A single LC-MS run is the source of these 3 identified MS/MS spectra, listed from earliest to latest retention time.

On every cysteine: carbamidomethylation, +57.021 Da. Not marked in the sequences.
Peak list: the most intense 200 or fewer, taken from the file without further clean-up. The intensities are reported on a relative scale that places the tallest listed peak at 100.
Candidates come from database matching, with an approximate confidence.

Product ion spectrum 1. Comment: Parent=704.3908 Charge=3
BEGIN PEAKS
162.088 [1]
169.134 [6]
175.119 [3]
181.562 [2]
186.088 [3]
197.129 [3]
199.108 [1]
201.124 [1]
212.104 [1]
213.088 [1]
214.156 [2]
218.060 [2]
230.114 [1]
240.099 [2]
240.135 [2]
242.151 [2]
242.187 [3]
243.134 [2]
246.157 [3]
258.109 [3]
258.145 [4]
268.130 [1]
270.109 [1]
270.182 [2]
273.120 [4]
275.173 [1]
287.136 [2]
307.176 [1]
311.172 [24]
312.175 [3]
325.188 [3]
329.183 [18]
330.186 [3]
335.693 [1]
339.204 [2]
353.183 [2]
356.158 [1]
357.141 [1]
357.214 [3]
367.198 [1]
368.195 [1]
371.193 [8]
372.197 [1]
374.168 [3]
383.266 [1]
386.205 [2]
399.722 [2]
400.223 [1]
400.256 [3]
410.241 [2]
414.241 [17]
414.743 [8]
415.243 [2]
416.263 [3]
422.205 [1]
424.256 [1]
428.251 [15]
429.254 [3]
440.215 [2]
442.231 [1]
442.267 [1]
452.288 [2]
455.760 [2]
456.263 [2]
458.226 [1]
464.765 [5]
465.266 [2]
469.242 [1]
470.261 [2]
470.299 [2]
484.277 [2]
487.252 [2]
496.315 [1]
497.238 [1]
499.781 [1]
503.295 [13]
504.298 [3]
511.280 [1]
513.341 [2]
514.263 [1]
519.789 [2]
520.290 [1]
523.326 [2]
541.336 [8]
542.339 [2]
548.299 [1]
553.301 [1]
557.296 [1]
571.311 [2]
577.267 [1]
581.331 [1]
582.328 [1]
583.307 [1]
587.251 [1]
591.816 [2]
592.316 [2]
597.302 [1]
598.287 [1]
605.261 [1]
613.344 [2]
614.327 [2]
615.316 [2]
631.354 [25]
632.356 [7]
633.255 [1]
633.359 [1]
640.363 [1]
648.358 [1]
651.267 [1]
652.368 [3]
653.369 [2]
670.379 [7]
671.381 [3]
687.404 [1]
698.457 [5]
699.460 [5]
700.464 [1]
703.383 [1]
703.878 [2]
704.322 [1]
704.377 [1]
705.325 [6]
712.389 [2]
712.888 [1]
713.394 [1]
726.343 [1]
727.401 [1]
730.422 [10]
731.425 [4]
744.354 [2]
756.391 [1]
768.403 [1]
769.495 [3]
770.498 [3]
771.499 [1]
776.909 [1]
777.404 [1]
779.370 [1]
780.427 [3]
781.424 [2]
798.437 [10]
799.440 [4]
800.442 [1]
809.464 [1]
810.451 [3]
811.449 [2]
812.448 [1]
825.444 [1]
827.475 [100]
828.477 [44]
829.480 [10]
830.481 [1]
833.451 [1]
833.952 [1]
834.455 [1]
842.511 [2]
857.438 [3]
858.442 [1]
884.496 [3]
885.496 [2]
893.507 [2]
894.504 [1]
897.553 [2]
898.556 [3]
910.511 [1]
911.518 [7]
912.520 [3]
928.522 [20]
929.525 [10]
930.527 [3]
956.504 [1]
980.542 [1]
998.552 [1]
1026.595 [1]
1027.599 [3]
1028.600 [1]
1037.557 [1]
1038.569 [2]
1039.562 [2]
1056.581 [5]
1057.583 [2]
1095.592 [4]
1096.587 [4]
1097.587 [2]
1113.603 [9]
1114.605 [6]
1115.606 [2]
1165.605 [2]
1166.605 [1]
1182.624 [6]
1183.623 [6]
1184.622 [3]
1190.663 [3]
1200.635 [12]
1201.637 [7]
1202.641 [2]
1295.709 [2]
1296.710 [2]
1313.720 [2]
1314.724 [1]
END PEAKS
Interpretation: ASK(ac)VLEQLSGQTPVQSK(ac)AR
Reliability: 0.90
Other contenders: none found
Precursor error: +5.8 ppm; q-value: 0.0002
Peak assignments: 175.119 [y1] | 246.157 [y2] | 416.263 [y3] | 503.295 [y4] | 631.354 [y5] | 730.422 [y6] | 827.475 [y7] | 414.241 [y7++] | 928.522 [y8] | 464.765 [y8++] | 1056.581 [y9] | 1113.603 [y10] | 1200.635 [y11] | 1313.720 [y12] | 329.183 [b3] | 428.251 [b4] | 541.336 [b5] | 670.379 [b6] | 335.693 [b6++] | 798.437 [b7] | 399.722 [b7++] | 911.518 [b8] | 456.263 [b8++] | 998.552 [b9] | 499.781 [b9++] | 613.344 [y5-H2O] | 614.327 [y5-NH3] | 307.176 [y5-H2O++] | 809.464 [y7-H2O] | 810.451 [y7-NH3] | 910.511 [y8-H2O] | 455.760 [y8-H2O++] | 1038.569 [y9-H2O] | 519.789 [y9-H2O++] | 1095.592 [y10-H2O] | 1096.587 [y10-NH3] | 548.299 [y10-H2O++] | 1182.624 [y11-H2O] | 591.816 [y11-H2O++] | 1295.709 [y12-H2O] | 648.358 [y12-H2O++] | 712.389 [y13-H2O++] | 776.909 [y14-H2O++] | 777.404 [y14-NH3++] | 833.451 [y15-H2O++] | 311.172 [b3-H2O] | 410.241 [b4-H2O] | 523.326 [b5-H2O] | 652.368 [b6-H2O] | 780.427 [b7-H2O] | 893.507 [b8-H2O] | 980.542 [b9-H2O] | 1037.557 [b10-H2O] | 400.256 [a4] | 513.341 [a5] | 169.134 [PV-CO internal] | 186.088 [GQ internal] | 197.129 [PV internal] | 199.108 [TP internal] | 201.124 [LS internal] | 212.104 [QT-H2O internal] | 214.156 [QL-CO internal] | 230.114 [QT internal] | 240.099 [EQ-H2O internal] | 240.135 [SK(ac)-H2O internal] | 242.151 [QL internal] | 242.187 [K(ac)V-CO internal] | 243.134 [LE internal] | 258.109 [EQ internal] | 258.145 [SK(ac) internal] | 270.182 [K(ac)V internal] | 273.120 [SGQ internal] | 287.136 [GQT internal] | 325.188 [PVQ internal] | 339.204 [SK(ac)V-H2O internal] | 353.183 [LEQ-H2O internal] | 357.214 [SK(ac)V internal] | 368.195 [QSK(ac)-H2O internal] | 371.193 [LEQ internal] | 374.168 [SGQT internal] | 383.266 [K(ac)VL internal] | 386.205 [QSK(ac) internal] | 458.226 [EQLS internal] | 470.261 [VLEQ internal] | 470.299 [SK(ac)VL internal] | 484.277 [LEQL internal] | 582.328 [PVQSK(ac) internal] | 312.175 [b3-H2O isotope] | 330.186 [b3 isotope] | 372.197 [LEQ internal isotope] | 400.223 [b7++ isotope] | 414.743 [y7++ isotope] | 415.243 [y7++ 2nd isotope] | 429.254 [b4 isotope] | 465.266 [y8++ isotope] | 504.298 [y4 isotope] | 520.290 [y9-H2O++ isotope] | 542.339 [b5 isotope] | 592.316 [y11-H2O++ isotope] | 632.356 [y5 isotope] | 633.359 [y5 2nd isotope] | 653.369 [b6-H2O isotope] | 671.381 [b6 isotope] | 712.888 [y13-H2O++ isotope] | 713.394 [y13-H2O++ 2nd isotope] | 731.425 [y6 isotope] | 781.424 [b7-H2O isotope] | 799.440 [b7 isotope] | 800.442 [b7 2nd isotope] | 811.449 [y7-NH3 isotope] | 812.448 [y7-NH3 2nd isotope] | 828.477 [y7 isotope] | 829.480 [y7 2nd isotope] | 830.481 [y7 3rd isotope] | 833.952 [y15-H2O++ isotope] | 834.455 [y15-H2O++ 2nd isotope] | 894.504 [b8-H2O isotope] | 912.520 [b8 isotope] | 929.525 [y8 isotope] | 930.527 [y8 2nd isotope] | 1057.583 [y9 isotope] | 1097.587 [y10-NH3 isotope] | 1114.605 [y10 isotope] | 1115.606 [y10 2nd isotope] | 1183.623 [y11-H2O isotope] | 1184.622 [y11-H2O 2nd isotope] | 1201.637 [y11 isotope] | 1202.641 [y11 2nd isotope] | 1296.710 [y12-H2O isotope] | 1314.724 [y12 isotope]

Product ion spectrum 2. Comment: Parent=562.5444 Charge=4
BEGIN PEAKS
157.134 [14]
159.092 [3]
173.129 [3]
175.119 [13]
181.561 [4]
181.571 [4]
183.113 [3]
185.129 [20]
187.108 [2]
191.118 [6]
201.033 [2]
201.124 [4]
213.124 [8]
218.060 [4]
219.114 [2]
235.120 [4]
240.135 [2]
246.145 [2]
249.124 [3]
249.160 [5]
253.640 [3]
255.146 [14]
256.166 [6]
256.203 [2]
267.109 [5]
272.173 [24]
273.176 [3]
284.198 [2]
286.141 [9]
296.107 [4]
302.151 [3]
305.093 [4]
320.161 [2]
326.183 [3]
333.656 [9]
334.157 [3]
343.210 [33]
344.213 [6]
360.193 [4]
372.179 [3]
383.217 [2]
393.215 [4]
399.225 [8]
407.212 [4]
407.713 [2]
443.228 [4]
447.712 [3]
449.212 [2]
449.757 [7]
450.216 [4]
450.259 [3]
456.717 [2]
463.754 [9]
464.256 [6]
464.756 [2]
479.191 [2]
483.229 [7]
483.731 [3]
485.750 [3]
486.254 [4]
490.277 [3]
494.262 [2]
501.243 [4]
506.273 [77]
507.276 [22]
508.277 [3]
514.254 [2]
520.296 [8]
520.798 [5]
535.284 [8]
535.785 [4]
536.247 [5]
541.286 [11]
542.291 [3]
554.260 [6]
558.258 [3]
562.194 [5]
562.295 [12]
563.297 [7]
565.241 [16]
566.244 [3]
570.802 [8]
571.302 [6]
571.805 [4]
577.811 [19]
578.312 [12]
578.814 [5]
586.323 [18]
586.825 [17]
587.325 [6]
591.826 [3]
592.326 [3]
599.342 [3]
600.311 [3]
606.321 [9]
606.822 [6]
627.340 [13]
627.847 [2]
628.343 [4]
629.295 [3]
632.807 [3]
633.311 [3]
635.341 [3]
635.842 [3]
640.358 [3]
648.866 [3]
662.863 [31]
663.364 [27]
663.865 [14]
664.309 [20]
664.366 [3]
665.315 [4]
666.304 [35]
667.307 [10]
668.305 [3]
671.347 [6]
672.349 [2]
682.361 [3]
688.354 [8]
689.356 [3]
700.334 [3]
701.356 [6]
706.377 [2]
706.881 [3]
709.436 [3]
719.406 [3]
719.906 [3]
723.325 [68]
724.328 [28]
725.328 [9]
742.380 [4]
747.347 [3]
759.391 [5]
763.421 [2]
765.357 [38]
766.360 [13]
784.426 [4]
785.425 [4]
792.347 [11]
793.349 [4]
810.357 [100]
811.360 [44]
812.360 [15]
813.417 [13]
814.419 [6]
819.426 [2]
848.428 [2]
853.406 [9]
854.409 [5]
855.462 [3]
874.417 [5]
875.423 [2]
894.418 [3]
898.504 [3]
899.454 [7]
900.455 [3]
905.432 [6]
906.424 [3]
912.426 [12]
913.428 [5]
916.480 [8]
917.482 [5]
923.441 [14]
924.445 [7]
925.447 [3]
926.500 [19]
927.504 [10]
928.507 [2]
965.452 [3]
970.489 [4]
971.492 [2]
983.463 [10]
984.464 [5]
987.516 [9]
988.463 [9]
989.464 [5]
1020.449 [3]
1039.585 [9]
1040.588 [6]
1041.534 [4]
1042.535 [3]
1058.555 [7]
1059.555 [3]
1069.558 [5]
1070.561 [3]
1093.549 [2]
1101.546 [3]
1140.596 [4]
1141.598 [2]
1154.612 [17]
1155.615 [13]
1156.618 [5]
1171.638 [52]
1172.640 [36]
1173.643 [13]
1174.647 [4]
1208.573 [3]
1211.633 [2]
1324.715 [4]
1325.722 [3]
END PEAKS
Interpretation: LAAPHHWLLDK(ac)LSGCYAPR
Reliability: 0.99
Other contenders: none found
Precursor error: +2.9 ppm; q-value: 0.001; Organism: Saccharomyces cerevisiae
Peak assignments: 175.119 [y1] | 272.173 [y2] | 343.210 [y3] | 506.273 [y4] | 253.640 [y4++] | 666.304 [y5] | 333.656 [y5++] | 723.325 [y6] | 810.357 [y7] | 923.441 [y8] | 1093.549 [y9] | 1208.573 [y10] | 688.354 [y17+++] | 185.129 [b2] | 256.166 [b3] | 490.277 [b5] | 627.340 [b6] | 813.417 [b7] | 407.212 [b7++] | 926.500 [b8] | 463.754 [b8++] | 1039.585 [b9] | 520.296 [b9++] | 1154.612 [b10] | 577.811 [b10++] | 1324.715 [b11] | 662.863 [b11++] | 719.406 [b12++] | 255.146 [y2-NH3] | 326.183 [y3-NH3] | 792.347 [y7-H2O] | 905.432 [y8-H2O] | 906.424 [y8-NH3] | 157.134 [a2] | 599.342 [a6] | 785.425 [a7] | 898.504 [a8] | 173.129 [LS-CO internal] | 183.113 [LS-H2O internal] | 201.124 [LS internal] | 218.060 [GC internal] | 235.120 [PH internal] | 240.135 [AAP internal] | 256.203 [K(ac)L-CO internal] | 284.198 [K(ac)L internal] | 286.141 [DK(ac) internal] | 305.093 [SGC internal] | 372.179 [PHH internal] | 399.225 [LDK(ac) internal] | 486.254 [DK(ac)LS internal] | 558.258 [PHHW internal] | 671.347 [PHHWL internal] | 784.426 [PHHWLL internal] | 159.092 [imm. W] | 273.176 [y2 isotope] | 334.157 [y5++ isotope] | 344.213 [y3 isotope] | 407.713 [b7++ isotope] | 464.256 [b8++ isotope] | 464.756 [b8++ 2nd isotope] | 507.276 [y4 isotope] | 508.277 [y4 2nd isotope] | 520.798 [b9++ isotope] | 578.312 [b10++ isotope] | 578.814 [b10++ 2nd isotope] | 628.343 [b6 isotope] | 663.364 [b11++ isotope] | 663.865 [b11++ 2nd isotope] | 664.366 [b11++ 3rd isotope] | 667.307 [y5 isotope] | 668.305 [y5 2nd isotope] | 672.349 [PHHWL internal isotope] | 719.906 [b12++ isotope] | 724.328 [y6 isotope] | 725.328 [y6 2nd isotope] | 793.349 [y7-H2O isotope] | 811.360 [y7 isotope] | 812.360 [y7 2nd isotope] | 814.419 [b7 isotope] | 924.445 [y8 isotope] | 925.447 [y8 2nd isotope] | 927.504 [b8 isotope] | 928.507 [b8 2nd isotope] | 1040.588 [b9 isotope] | 1155.615 [b10 isotope] | 1156.618 [b10 2nd isotope] | 1325.722 [b11 isotope]

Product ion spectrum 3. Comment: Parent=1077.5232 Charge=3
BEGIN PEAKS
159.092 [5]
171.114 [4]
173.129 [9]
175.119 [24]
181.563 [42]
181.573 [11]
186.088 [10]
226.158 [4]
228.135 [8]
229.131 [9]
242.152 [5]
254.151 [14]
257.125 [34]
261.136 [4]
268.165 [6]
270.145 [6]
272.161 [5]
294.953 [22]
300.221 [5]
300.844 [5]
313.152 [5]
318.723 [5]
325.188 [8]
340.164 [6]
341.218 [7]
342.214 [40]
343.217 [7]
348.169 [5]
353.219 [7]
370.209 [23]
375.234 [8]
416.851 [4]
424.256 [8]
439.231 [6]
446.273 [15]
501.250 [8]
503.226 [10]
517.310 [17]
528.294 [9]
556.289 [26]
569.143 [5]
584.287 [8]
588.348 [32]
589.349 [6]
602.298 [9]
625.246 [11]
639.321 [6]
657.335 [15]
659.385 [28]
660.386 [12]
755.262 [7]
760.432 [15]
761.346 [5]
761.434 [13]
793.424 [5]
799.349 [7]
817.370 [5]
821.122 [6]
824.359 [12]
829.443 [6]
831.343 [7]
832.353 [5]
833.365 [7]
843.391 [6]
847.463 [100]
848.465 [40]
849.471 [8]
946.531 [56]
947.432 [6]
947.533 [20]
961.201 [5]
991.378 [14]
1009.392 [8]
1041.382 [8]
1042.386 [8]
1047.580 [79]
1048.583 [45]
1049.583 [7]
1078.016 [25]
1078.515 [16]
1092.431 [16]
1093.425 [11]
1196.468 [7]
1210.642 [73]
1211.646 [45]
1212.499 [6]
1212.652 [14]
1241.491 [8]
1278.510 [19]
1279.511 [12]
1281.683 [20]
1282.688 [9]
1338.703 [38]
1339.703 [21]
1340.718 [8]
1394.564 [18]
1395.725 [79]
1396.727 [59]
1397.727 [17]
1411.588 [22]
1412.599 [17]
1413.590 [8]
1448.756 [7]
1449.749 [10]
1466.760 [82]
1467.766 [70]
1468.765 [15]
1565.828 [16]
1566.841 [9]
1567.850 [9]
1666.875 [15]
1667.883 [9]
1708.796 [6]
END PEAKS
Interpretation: GAAGIWTCSCCK(ac)K(ac)TVAGGAYTVSTAAAATVR
Reliability: 0.90
Other contenders: none found
Precursor error: +4.9 ppm; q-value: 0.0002; Organism: Saccharomyces cerevisiae
Peak assignments: 175.119 [y1] | 375.234 [y3] | 446.273 [y4] | 517.310 [y5] | 588.348 [y6] | 659.385 [y7] | 760.432 [y8] | 847.463 [y9] | 946.531 [y10] | 1047.580 [y11] | 1210.642 [y12] | 1281.683 [y13] | 1338.703 [y14] | 1395.725 [y15] | 1466.760 [y16] | 1565.828 [y17] | 1666.875 [y18] | 257.125 [b4] | 370.209 [b5] | 556.289 [b6] | 657.335 [b7] | 817.370 [b8] | 1394.564 [b12] | 833.365 [b14++] | 1448.756 [y16-H2O] | 639.321 [b7-H2O] | 799.349 [b8-H2O] | 824.359 [b14-H2O++] | 229.131 [a4] | 342.214 [a5] | 528.294 [a6] | 171.114 [GI internal] | 186.088 [AGG internal] | 228.135 [VAG internal] | 242.152 [AGI internal] | 254.151 [K(ac)T-H2O internal] | 272.161 [K(ac)T internal] | 341.218 [K(ac)K(ac) internal] | 501.250 [CK(ac)K(ac) internal] | 602.298 [CK(ac)K(ac)T internal] | 159.092 [imm. W] | 343.217 [a5 isotope] | 589.349 [y6 isotope] | 660.386 [y7 isotope] | 761.434 [y8 isotope] | 848.465 [y9 isotope] | 849.471 [y9 2nd isotope] | 947.533 [y10 isotope] | 1048.583 [y11 isotope] | 1049.583 [y11 2nd isotope] | 1211.646 [y12 isotope] | 1212.652 [y12 2nd isotope] | 1282.688 [y13 isotope] | 1339.703 [y14 isotope] | 1340.718 [y14 2nd isotope] | 1396.727 [y15 isotope] | 1397.727 [y15 2nd isotope] | 1449.749 [y16-H2O isotope] | 1467.766 [y16 isotope] | 1468.765 [y16 2nd isotope] | 1566.841 [y17 isotope] | 1567.850 [y17 2nd isotope] | 1667.883 [y18 isotope]

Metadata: organism=Saccharomyces cerevisiae. The study measures how much alanine is wrongly incorporated into yeast proteins when cells express one of 57 alanine tRNAs with altered anticodons. Each strain carries a single-copy plasmid with one tRNA variant under doxycycline induction, and the proteome is analysed by LC-MS/MS to detect substitutions of the codon-specified amino acid by alanine. Bead-beating lysis, reduction/alkylation, LysC digestion (or Sulfo-NHS acetylation plus trypsin for Lys variants), C18 stage-tip desalting; C18 nanoLC 95-min gradient, Orbitrap Eclipse data-dependent HCD MS/MS. Sample details: material: cells; medium: medium lacking leucine and uracil. Protein digestion was performed with trypsin. Spectra were recorded on Orbitrap Eclipse using HCD fragmentation.